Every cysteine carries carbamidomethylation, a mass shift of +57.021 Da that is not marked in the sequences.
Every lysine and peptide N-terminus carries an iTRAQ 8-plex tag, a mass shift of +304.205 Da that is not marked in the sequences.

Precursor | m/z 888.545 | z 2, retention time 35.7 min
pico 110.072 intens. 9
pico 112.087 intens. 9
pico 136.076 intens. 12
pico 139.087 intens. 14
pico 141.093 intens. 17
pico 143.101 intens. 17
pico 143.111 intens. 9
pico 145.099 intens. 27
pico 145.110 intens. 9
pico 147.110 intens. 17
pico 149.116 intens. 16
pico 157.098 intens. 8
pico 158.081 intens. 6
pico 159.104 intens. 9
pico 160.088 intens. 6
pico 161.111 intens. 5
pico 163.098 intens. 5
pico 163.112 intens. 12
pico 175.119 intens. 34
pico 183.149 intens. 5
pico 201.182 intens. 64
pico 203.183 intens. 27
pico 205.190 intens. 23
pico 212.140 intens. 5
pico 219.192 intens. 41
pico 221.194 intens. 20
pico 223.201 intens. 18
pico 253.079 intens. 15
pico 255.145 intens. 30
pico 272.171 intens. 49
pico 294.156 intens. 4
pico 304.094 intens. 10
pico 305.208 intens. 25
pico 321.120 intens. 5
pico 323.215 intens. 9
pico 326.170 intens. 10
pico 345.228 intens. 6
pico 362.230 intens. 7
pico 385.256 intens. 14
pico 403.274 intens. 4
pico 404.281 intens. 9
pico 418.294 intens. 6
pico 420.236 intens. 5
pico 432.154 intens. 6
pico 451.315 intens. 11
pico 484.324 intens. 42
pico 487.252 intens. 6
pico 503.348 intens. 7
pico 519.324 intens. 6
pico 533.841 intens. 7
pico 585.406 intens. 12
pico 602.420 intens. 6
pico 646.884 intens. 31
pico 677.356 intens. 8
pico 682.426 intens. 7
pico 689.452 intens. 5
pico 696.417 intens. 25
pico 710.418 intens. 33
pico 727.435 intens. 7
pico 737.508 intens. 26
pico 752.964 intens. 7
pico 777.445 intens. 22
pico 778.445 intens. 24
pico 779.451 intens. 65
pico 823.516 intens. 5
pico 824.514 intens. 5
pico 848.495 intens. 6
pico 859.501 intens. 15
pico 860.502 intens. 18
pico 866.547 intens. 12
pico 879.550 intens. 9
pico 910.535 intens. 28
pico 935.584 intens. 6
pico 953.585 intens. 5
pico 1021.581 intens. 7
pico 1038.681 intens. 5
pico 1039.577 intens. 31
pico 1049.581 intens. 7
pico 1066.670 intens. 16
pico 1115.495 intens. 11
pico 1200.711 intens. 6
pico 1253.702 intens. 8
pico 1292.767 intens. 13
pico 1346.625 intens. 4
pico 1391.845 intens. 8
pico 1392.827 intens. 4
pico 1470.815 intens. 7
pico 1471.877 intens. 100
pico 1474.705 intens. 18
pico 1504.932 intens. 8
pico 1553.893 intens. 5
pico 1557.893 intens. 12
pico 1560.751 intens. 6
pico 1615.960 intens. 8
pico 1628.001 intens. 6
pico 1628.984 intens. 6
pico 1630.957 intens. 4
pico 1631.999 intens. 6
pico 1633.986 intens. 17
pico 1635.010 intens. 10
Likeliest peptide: KESLPEVIPR (almost certain, 99%)
PTMs: only the fixed ones
Calculated mass: 1775.0766 Da
Matched intensity: 31%
Backbone bonds with an ion: 8 of 9
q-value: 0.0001
Protein's organism: Penaeus vannamei
Measured neutral mass: 1775.075 Da
Labelled peaks: {"175.119": "y1", "272.171": "y2", "385.256": "y3", "484.324": "y4", "710.418": "y6", "910.535": "y8", "1039.577": "y9", "737.508": "b1", "866.547": "b2", "953.585": "b3", "1066.670": "b4", "1292.767": "b6", "646.884": "b6 2+", "1391.845": "b7", "696.417": "b7 2+", "1504.932": "b8", "752.964": "b8 2+", "255.145": "y2-NH3", "935.584": "b3-H2O", "1038.681": "a4", "879.550": "prec-H2O 2+", "326.170": "internal PEV", "112.087": "immonium R-NH3"}

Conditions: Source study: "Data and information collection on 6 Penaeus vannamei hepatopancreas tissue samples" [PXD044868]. The analysed material came from Penaeus vannamei. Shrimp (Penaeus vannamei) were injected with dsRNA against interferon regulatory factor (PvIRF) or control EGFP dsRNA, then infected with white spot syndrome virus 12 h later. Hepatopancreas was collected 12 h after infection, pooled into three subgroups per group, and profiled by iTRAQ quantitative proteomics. The sample: material: hepatopancreas; treatment: white spot syndrome virus infection; time: 12 h post infection. Enzyme: trypsin. The spectra were recorded on Q Exactive HF.